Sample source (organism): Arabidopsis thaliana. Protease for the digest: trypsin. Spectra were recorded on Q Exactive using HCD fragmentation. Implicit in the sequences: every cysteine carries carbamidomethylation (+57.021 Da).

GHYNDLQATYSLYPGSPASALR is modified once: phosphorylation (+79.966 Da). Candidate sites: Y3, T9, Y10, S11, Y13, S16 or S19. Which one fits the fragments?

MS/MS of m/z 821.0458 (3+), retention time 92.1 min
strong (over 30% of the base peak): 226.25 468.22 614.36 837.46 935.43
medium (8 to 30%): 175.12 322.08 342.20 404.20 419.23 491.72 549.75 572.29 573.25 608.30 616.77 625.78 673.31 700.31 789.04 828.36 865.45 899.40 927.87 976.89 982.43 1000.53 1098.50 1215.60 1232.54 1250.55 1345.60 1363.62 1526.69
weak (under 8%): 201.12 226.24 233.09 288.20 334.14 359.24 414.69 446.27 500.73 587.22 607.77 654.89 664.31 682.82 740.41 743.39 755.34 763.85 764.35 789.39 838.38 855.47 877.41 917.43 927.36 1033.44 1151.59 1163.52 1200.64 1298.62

The site of modification is S16; the peptide is GHYNDLQATYSLYPGS(ph)PASALR. The observation of y9++ at 468.22, y9 at 935.43 and b13 at 1526.69 is consistent with S16 and inconsistent with Y13. The site that agrees with y4 at 446.27 and y6 at 614.36 is S16 and not S19. The evidence from y9++ at 468.22, y10++ at 549.75 and y9 at 935.43 fits S16 and not S11.

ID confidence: 0.99
Assigned peaks:
175.12,y1
201.12,internal SL
288.20,y2
322.08,internal PGS(ph)
342.20,y7-H3PO4++
359.24,y3
414.69,b7++
419.23,y9-H3PO4++
446.27,y4
468.22,y9++
491.72,b9-H2O++
500.73,b9++
549.75,y10++
573.25,b10-H2O++
587.22,b5
614.36,y6
616.77,b11-H2O++
625.78,b11++
673.31,b12-H2O++
700.31,b6
740.41,y8-H3PO4
755.34,b13-NH3++
763.85,b13++
764.35,b13++ iso1
828.36,b7
837.46,y9-H3PO4
838.38,y8
899.40,b8
917.43,y9-H2O
935.43,y9
982.43,b9-H2O
1000.53,y10-H3PO4
1098.50,y10
1163.52,b10
1200.64,y12-H3PO4
1232.54,b11-H2O
1250.55,b11
1298.62,y12
1363.62,b12
1526.69,b13